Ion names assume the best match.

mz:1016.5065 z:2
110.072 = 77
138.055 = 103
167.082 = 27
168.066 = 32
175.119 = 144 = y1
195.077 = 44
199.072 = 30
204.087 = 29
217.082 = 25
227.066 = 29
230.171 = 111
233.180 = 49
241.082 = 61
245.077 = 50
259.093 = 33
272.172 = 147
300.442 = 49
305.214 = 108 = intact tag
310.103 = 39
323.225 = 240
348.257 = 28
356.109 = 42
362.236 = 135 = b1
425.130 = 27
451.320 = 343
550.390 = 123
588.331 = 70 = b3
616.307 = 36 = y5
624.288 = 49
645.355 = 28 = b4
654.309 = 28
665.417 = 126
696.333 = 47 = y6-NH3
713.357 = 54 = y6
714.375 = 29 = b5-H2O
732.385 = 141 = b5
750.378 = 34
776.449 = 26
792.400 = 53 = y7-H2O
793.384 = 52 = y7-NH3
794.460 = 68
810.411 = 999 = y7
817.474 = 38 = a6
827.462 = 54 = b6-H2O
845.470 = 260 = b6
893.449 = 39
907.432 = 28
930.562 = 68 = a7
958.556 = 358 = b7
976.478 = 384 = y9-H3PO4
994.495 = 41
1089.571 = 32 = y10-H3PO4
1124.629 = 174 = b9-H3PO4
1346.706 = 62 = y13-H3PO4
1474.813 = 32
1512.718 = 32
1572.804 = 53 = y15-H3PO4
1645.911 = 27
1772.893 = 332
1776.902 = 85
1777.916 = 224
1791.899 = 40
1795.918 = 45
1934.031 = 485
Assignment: (+304.21)-GPEGSLLPS(+79.97)PPPSQER 0.99
PTMs: a TMTpro tag on the N-terminus and phosphorylation on S9; Molecular formula: C79[13C]7H140N21[15N]2O31P; Monoisotopic mass: 2030.9999 Da; Precursor mass error: -0.7 ppm; Intensity explained: 49%; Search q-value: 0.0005; From protein: Transforming acidic coiled-coil-containing protein 2 (TACC2, O95359); Species: Homo sapiens; Neutral mass: 2030.998 Da

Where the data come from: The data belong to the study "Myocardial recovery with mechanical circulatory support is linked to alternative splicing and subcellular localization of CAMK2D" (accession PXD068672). Sample organism: Homo sapiens. The study looks for molecular signatures of myocardial recovery after left ventricular assist device (LVAD) support in heart failure. Paired pre- and post-LVAD left ventricular samples from responders and non-responders, plus non-failing control hearts, were profiled by TMTpro quantitative proteomics and phosphoproteomics. Digestion of the proteins employed trypsin. Run on Q Exactive HF-X. These are deconvoluted peaks, so an ion of higher charge, the precursor included, can appear at its 1+ m/z.